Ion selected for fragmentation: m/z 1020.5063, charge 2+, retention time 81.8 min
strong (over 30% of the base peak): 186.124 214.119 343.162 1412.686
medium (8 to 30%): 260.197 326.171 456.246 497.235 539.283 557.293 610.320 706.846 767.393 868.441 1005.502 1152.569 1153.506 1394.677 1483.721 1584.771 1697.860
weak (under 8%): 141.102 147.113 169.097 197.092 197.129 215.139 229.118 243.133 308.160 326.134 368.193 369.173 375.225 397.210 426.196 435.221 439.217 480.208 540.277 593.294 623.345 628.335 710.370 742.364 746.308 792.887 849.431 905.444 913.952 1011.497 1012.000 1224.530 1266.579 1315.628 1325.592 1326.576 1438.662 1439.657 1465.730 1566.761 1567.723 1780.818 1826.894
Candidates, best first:
- NVELTAPYFHTGSTFDLK (very strong)
Modified residues: none
Molecular formula: C94H138N22O29
Bond coverage: 15 of 17
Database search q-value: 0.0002
Assignments: 147.113 (y1), 260.197 (y2), 375.225 (y3), 623.345 (y5), 710.370 (y6), 767.393 (y7), 868.441 (y8), 1005.502 (y9), 1152.569 (y10), 1315.628 (y11), 1412.686 (y12), 706.846 (y12^2), 1483.721 (y13), 742.364 (y13^2), 1584.771 (y14), 792.887 (y14^2), 1697.860 (y15), 849.431 (y15^2), 1826.894 (y16), 913.952 (y16^2), 214.119 (b2), 343.162 (b3), 456.246 (b4), 557.293 (b5), 628.335 (b6), 1780.818 (b16), 1394.677 (y12-18), 1566.761 (y14-18), 905.444 (y16-17^2), 197.092 (b2-17), 326.134 (b3-17), 439.217 (b4-17), 539.283 (b5-18), 610.320 (b6-18), 186.124 (a2), 1011.497 (p-18^2), 1012.000 (p-17^2), 141.102 (int. AP-28), 169.097 (int. AP), 197.129 (int. LT-18), 215.139 (int. LT), 229.118 (int. VE), 243.133 (int. EL)

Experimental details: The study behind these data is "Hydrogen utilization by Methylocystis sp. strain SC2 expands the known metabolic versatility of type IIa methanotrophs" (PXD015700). The sample comes from Methylocystis hydrogenophila. The protease here was trypsin. Run on Q Exactive.